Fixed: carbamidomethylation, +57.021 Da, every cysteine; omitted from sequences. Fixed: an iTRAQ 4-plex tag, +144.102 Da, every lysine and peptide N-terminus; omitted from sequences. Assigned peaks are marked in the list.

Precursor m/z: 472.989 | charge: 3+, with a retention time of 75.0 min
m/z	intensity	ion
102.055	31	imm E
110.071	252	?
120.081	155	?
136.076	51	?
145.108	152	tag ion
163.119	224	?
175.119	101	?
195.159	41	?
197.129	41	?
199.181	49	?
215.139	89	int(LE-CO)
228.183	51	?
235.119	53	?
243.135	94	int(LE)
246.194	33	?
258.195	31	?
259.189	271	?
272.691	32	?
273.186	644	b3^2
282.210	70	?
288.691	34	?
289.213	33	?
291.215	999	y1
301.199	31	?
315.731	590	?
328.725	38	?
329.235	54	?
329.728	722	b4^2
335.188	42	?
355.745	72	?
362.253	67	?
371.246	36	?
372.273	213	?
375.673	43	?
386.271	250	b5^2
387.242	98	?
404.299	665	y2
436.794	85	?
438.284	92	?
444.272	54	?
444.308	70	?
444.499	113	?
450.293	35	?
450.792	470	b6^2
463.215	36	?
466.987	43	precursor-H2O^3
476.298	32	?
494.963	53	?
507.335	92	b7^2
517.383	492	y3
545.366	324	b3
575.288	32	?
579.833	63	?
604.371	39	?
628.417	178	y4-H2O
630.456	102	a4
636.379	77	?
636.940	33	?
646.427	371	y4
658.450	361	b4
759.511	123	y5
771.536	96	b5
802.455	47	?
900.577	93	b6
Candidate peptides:
  KGALLELLK (very high, 99%)
Chemical formula: C58[13C]9H121N14[15N]3O15; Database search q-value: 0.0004; Source protein: CLIP-associating protein 1 (CLASP1, Q7Z460); Taxon: Homo sapiens; Precursor neutral mass: 1415.945 Da

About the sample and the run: Species of origin: Homo sapiens. Conditions of this sample: strain: HCT116; material: cells; health: colorectal cancer; itraq mix: metastatic clone (116, 117) vs non-metastatic parent clone (114, 115). Digestion protease: trypsin. Source instrument: LTQ Orbitrap Velos.